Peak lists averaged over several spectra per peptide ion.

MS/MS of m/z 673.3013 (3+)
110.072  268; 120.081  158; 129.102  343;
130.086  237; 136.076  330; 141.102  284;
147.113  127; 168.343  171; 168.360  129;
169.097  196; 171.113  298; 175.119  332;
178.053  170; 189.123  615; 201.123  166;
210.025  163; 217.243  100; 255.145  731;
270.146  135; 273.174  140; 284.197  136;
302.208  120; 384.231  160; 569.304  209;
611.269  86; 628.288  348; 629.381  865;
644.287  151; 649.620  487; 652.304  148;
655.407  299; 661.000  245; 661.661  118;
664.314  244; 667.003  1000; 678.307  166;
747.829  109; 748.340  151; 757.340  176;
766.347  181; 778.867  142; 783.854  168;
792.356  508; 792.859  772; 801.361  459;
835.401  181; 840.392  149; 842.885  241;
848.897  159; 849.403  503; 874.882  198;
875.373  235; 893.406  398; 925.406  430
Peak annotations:
175.119  y1
801.361  y12^2
874.882  y13^2
925.406  y14^2
649.620  y15^3
169.097  b2
270.146  b3
757.340  y11-NH3^2
792.356  y12-H2O^2
792.859  y12-NH3^2
842.885  y13-CH4SO^2
893.406  y14-CH4SO^2
141.102  a2
110.072  imm(H)
120.081  imm(F)
136.076  imm(Y)
875.373  y13^2+i
Proposed peptides:
1) APTM(ox)AEMYRDDVHFYR: 0.85
2) something unlisted: 0.15
Molecular formula: C88H128N24O27S2
Theoretical neutral mass: 2016.8822 Da
Intensity explained: 37%

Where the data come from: Source species: Escherichia coli. Fragmentation technique: HCD.